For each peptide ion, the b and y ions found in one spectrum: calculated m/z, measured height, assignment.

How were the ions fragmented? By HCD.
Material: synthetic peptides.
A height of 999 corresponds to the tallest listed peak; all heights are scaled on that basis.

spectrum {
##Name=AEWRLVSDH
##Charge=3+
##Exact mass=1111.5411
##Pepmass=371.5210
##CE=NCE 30
Product m/z	height	annotation
156.077	999	y1
201.087	150	b2
271.104	140	y2
358.136	260	y3
363.698	70	y6++
456.738	839	y7++
521.259	230	y8++
543.267	60	b4
570.288	70	y5
656.352	30	b5
726.389	20	y6
}

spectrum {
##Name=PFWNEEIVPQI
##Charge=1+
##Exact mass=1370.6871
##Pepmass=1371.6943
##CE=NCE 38
Product m/z	height	annotation
245.128	999	b2
357.213	120	y3
431.208	509	b3
545.251	480	b4
674.293	470	b5
803.336	470	b6
916.420	80	b7
}

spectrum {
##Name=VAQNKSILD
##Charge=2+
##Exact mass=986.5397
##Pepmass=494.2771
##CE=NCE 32
Product m/z	height	annotation
134.045	699	y1
171.113	719	b2
247.129	999	y2
299.171	160	b3
413.214	130	b4
541.309	280	b5
575.340	290	y5
628.341	609	b6
689.383	460	y6
741.425	919	b7
817.441	240	y7
888.479	400	y8
}

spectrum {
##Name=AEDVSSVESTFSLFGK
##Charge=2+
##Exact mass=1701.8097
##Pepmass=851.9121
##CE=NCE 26
Product m/z	height	annotation
147.113	20	y1
201.087	220	b2
204.134	240	y2
316.114	959	b3
351.203	260	y3
415.182	310	b4
464.287	90	y4
502.214	170	b5
551.319	160	y5
589.246	100	b6
644.825	20	y12++
688.315	70	b7
694.359	20	y13++
698.387	140	y6
799.435	130	y7
817.357	60	b8
886.467	450	y8
904.389	20	b9
1015.509	949	y9
1114.578	380	y10
1201.610	529	y11
1288.642	999	y12
1387.710	80	y13
1502.737	80	y14
}

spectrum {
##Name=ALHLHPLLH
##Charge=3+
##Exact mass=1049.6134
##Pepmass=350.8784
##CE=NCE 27
Product m/z	height	annotation
156.077	999	y1
185.128	80	b2
240.152	879	y4++
269.161	350	y2
286.669	70	b5++
308.682	50	y5++
322.187	280	b3
335.195	20	b6++
365.224	90	y6++
382.245	230	y3
433.753	460	y7++
435.271	110	b4
479.298	529	y4
490.295	80	y8++
572.330	80	b5
616.357	170	y5
729.441	80	y6
}

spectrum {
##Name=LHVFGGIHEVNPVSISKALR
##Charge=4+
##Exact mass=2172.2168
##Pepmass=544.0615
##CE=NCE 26
Product m/z	height	annotation
251.150	559	b2
287.687	80	y5++
350.219	160	b3
359.240	80	y3
431.240	80	b8++
434.231	40	b12+++
483.944	160	y13+++
485.806	80	y9++
487.335	120	y4
495.761	40	b9++
496.265	80	b14+++
542.827	80	y10++
545.296	40	b10++
559.653	120	y16+++
574.367	280	y5
592.362	80	y11++
602.317	599	b11++
608.676	480	y17+++
611.330	80	b6
641.699	999	y18+++
650.844	200	b12++
656.883	160	y12++
700.378	40	b13++
724.414	80	b7
725.412	80	y13++
743.894	80	b14++
774.483	400	y7
838.976	80	y16++
}

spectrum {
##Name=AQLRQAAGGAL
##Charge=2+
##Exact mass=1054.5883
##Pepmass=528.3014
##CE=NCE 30
Product m/z	height	annotation
132.102	719	y1
200.103	270	b2
203.139	440	y2
260.160	50	y3
299.177	50	b5++
313.187	30	b3
317.182	100	y4
334.696	60	b6++
370.214	70	b7++
388.219	50	y5
398.725	140	b8++
427.236	549	b9++
462.754	140	b10++
469.288	100	b4
587.315	20	y7
597.347	120	b5
668.384	280	b6
739.421	480	b7
743.416	140	y8
796.442	290	b8
853.464	999	b9
856.500	300	y9
924.501	809	b10
}

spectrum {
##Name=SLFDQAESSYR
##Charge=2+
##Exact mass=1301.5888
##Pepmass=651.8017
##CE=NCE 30
Product m/z	height	annotation
175.119	100	y1
201.123	619	b2
338.182	60	y2
348.192	90	b3
420.696	60	y7++
425.214	100	y3
463.219	60	b4
512.246	370	y4
551.744	100	y9++
641.289	559	y5
662.314	20	b6
712.326	839	y6
840.385	500	y7
955.412	999	y8
1102.480	889	y9
}

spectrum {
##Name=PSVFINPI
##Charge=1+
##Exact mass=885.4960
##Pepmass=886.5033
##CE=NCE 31
Product m/z	height	annotation
185.092	200	b2
229.155	519	y2
284.160	729	b3
343.198	210	y3
431.229	999	b4
544.313	350	b5
658.356	300	b6
755.409	30	b7
}

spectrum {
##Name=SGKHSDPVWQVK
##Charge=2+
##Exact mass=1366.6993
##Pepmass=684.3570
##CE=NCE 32
Product m/z	height	annotation
147.113	480	y1
246.181	420	y2
273.156	80	b3
374.240	100	y3
410.215	80	b4
497.247	90	b5
497.741	80	b9++
548.283	519	y9++
560.319	340	y4
561.770	280	b10++
611.304	70	b11++
612.274	629	b6
640.841	60	y11++
756.440	999	y6
808.395	300	b8
871.467	350	y7
958.499	639	y8
994.474	290	b9
1095.558	340	y9
1122.533	200	b10
1221.601	80	b11
}